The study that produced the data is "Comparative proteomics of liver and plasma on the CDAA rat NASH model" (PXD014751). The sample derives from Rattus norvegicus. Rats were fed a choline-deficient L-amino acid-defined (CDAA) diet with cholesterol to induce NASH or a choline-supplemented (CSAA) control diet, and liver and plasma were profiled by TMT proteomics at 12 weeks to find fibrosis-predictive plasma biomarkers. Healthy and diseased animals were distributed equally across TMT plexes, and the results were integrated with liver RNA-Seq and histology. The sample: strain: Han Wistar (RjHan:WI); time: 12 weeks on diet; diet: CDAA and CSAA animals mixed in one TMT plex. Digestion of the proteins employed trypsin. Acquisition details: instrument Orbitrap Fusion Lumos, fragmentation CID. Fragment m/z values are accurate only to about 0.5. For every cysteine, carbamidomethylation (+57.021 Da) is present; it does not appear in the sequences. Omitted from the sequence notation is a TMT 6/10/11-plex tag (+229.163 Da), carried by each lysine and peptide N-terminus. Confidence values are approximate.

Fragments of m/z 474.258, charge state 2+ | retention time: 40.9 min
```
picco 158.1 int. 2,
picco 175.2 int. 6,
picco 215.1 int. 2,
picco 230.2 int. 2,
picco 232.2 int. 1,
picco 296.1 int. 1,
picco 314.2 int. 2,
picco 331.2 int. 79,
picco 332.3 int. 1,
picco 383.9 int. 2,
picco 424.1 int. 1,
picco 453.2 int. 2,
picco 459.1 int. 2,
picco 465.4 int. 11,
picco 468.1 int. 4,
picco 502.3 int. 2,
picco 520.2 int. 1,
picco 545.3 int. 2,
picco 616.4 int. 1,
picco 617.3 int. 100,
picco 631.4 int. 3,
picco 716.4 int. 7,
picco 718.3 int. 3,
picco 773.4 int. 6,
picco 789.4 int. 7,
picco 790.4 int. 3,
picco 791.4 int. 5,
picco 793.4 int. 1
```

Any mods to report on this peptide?
No, none.

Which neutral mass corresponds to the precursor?
That works out to 946.501 Da: (m/z − 1.00728) × 2.

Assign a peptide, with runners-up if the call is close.
  SGQDVGR [99%]

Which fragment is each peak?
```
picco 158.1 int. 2 y1-NH3,
picco 175.2 int. 6 y1,
picco 215.1 int. 2 y2-NH3,
picco 230.2 int. 2 ?,
picco 232.2 int. 1 y2,
picco 296.1 int. 1 ?,
picco 314.2 int. 2 y3-NH3,
picco 331.2 int. 79 y3,
picco 332.3 int. 1 ?,
picco 383.9 int. 2 ?,
picco 424.1 int. 1 ?,
picco 453.2 int. 2 ?,
picco 459.1 int. 2 ?,
picco 465.4 int. 11 prec-H2O++,
picco 468.1 int. 4 ?,
picco 502.3 int. 2 b3,
picco 520.2 int. 1 ?,
picco 545.3 int. 2 ?,
picco 616.4 int. 1 ?,
picco 617.3 int. 100 b4,
picco 631.4 int. 3 y6,
picco 716.4 int. 7 b5,
picco 718.3 int. 3 ?,
picco 773.4 int. 6 b6,
picco 789.4 int. 7 ?,
picco 790.4 int. 3 ?,
picco 791.4 int. 5 ?,
picco 793.4 int. 1 ?
```

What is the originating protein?
2-oxoadipate dehydrogenase complex component E1 (Dhtkd1, Q4KLP0), residues 592 to 598.

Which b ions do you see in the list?
b3, b4, b5 and b6.